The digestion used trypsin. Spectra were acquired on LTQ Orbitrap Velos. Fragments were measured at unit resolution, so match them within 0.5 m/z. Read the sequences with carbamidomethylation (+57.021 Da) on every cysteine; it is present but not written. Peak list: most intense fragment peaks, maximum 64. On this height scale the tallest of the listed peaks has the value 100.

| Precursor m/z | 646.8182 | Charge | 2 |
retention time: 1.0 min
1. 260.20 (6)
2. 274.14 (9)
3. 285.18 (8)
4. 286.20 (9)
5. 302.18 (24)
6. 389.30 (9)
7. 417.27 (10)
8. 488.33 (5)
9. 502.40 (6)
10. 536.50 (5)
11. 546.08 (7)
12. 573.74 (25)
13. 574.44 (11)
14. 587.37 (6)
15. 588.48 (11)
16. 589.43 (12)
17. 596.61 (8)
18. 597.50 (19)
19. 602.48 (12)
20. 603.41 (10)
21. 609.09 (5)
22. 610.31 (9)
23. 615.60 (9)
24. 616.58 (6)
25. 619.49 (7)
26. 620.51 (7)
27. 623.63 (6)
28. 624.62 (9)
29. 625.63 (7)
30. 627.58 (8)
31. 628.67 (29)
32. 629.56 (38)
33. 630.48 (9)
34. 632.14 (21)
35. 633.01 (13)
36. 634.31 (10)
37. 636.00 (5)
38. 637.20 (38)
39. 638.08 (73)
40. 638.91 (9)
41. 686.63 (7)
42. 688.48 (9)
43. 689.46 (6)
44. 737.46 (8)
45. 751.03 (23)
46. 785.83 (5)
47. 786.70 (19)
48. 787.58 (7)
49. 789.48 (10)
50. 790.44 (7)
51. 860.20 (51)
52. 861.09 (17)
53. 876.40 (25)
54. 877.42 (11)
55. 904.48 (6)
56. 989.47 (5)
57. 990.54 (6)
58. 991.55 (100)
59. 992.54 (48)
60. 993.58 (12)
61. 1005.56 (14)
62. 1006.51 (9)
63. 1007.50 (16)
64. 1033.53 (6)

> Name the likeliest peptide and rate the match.
DWMTADANKLK - 99%

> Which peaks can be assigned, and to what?
ion	m/z
y2	260.20
a2	274.14
b2	302.18
y4	502.40
b5-H2O	587.37
y10 2+	589.43
p-H2O 2+	638.08
y6	688.48
y8	860.20
y8 isotope	861.09
y9	991.55
y9 isotope	992.54
b9	1033.53

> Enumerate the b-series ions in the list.
b2 and b9.

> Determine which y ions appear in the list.
y2, y4, y6, y8, y9 and y10.

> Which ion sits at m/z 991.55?
Ion y9 is the peak at m/z 991.55: the last 9 residues (MTADANKLK), charge 1+.